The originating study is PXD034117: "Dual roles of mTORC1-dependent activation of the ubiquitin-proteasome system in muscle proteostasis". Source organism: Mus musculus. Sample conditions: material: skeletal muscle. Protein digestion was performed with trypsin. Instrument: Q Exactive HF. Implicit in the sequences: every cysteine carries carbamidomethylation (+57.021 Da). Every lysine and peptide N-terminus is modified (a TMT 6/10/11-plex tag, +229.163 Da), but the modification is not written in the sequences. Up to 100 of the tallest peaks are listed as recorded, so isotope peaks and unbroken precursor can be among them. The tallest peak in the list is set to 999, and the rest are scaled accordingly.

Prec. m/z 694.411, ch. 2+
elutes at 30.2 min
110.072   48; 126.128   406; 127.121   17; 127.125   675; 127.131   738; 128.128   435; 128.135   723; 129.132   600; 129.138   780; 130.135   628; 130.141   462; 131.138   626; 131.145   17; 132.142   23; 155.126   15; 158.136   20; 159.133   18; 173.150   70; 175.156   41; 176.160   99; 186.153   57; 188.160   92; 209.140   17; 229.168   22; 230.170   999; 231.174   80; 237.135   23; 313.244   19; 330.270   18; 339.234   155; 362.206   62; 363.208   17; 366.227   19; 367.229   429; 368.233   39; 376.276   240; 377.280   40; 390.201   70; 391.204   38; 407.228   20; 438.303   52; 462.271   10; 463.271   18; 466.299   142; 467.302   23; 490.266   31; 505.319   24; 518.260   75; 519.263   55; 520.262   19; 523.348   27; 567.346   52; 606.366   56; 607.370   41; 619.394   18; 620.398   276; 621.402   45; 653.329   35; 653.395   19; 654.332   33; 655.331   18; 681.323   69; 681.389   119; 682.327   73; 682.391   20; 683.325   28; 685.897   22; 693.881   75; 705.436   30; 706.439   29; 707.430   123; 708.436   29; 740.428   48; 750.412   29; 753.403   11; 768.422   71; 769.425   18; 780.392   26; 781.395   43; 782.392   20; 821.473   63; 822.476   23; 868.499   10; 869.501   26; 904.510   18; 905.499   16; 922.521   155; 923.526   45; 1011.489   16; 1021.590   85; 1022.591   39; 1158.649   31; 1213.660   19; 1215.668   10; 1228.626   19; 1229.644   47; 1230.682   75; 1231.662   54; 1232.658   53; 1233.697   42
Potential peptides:
* HVTNSPFK	99%
Elemental formula: C58[13C]8H104N14[15N]2O16 | Monoisotopic mass: 1386.8025 Da | Backbone bonds with an ion: 7 of 7 | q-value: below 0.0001 | Protein's organism: Mus musculus | Precursor neutral mass: 1386.807 Da
Labelled peaks:
  376.276 y1
  523.348 y2
  620.398 y3
  707.430 y4
  821.473 y5
  922.521 y6
  1021.590 y7
  367.229 b1
  466.299 b2
  567.346 b3
  681.389 b4
  768.422 b5
  904.510 y6-H2O
  905.499 y6-NH3
  750.412 b5-H2O
  339.234 a1
  438.303 a2
  653.395 a4
  740.428 a5
  685.897 prec-NH3^2
  110.072 imm. H
  230.170 whole tag
  126.128 reporter
  127.121 reporter
  127.125 reporter
  127.131 reporter
  128.128 reporter
  128.135 reporter
  129.132 reporter
  129.138 reporter
  130.135 reporter
  130.141 reporter
  131.138 reporter
  131.145 reporter
  132.142 reporter 13C
  231.174 whole tag 13C
  368.233 b1 13C
  377.280 y1 13C
  467.302 b2 13C
  621.402 y3 13C
  682.391 b4 13C
  708.436 y4 13C
  769.425 b5 13C
  822.476 y5 13C
  923.526 y6 13C
  1022.591 y7 13C
Further peaks fit a co-eluting peptide: CQYVTEK, 2+, precursor 693.38. Ions: y2 505.319, b2 518.260, y3 606.366, b3 681.323, y4 705.436, b4 780.392, y5 868.499